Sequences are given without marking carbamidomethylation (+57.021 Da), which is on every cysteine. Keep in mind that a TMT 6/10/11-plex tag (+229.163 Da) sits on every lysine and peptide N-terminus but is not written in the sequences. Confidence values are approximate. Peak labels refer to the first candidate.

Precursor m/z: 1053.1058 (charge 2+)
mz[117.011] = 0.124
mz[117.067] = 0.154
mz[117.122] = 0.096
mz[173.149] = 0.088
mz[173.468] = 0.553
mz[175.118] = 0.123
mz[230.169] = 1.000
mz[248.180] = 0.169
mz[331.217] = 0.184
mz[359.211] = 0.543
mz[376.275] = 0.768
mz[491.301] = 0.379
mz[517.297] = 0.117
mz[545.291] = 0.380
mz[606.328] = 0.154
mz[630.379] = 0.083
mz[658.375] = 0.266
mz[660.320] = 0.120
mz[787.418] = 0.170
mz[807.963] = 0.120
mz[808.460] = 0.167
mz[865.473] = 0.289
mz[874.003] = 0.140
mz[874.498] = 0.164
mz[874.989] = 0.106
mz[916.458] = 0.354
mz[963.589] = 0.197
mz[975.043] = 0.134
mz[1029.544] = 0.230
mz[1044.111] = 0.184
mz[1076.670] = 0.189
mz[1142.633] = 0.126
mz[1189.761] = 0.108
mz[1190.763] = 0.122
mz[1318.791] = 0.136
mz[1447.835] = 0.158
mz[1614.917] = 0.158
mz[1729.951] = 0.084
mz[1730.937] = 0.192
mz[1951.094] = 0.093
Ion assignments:
whole tag	230.169
y1	376.275
b1	359.211
b2	545.291
y2	491.301
b5	916.458
b10^2	865.473
b3	658.375
b6	1029.544
y4	963.589
y5	1076.670
p-18^2	1044.111
a1	331.217
b4	787.418
b9^2 isotope	808.460
y10^2 isotope	874.498
b9	1614.917
y8	1447.835
y3	606.328
y10^2	874.003
y7	1318.791
b7	1142.633
y6 isotope	1190.763
b9^2	807.963
a2	517.297
y6	1189.761
b10	1729.951
a3	630.379
Best hit: EWIEEIIKDDK [99%]
Elemental formula: C88[13C]12H160N17[15N]3O28; Intensity explained: 78%; Bonds covered: 10 of 10; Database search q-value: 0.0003; Protein: leucine--tRNA ligase (CTHT_0015400, G0S1Z5); Residues: 809-819; Species: Chaetomium thermophilum; Residues whose order the peaks leave open: none

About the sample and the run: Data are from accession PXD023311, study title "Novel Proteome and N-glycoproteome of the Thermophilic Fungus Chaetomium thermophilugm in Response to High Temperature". The sample is from Thermochaetoides thermophila. Recorded for this sample: strain: CGMCC 3.17990; material: mycelium; medium: CCM medium; time: 3 days growth; temperature: 30, 50 and 55 °C mixed in one TMT set; fraction: 11. Enzyme: trypsin. Acquisition: HCD on Q Exactive Plus.